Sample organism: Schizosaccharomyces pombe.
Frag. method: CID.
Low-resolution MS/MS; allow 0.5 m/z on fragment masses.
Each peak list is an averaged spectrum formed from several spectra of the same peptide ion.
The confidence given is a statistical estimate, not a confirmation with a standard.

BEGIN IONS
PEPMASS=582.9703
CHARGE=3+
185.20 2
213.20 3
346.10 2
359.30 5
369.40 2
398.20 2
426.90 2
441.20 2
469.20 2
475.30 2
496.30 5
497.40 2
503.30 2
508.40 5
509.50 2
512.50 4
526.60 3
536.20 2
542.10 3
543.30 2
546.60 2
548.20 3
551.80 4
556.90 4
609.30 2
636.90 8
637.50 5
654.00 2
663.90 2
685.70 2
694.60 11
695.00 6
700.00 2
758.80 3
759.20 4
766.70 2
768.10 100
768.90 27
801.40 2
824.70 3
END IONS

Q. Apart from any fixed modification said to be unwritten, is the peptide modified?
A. Modifications to report: none.

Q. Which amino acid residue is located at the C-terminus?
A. Arginine, R.

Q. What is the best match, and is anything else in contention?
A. VLFDLGSYGWLHPSR
Confidence in the match: 99%

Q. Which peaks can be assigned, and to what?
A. 768.10 -> y13++, 694.60 -> y12++, 636.90 -> y11++, 508.40 -> y8++, 496.30 -> y4, 359.30 -> y3, 551.80 -> y9++, 213.20 -> b2, 824.70 -> y14++, 426.90 -> y7++, 398.20 -> y6++, 185.20 -> a2, 609.30 -> y5

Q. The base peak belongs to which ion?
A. The peak at m/z 768.10 comes from y13++, that is, the last 13 residues (FDLGSYGWLHPSR), charge 2+.

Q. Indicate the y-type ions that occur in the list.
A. y3, y4, y5, y6, y7, y8, y9, y11, y12, y13 and y14.

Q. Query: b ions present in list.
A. b2.

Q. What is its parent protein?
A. Dol-P-Man:Man(5)GlcNAc(2)-PP-Dol alpha-1,3-mannosyltransferase (alg3, Q9Y7I4), residues 15 to 29.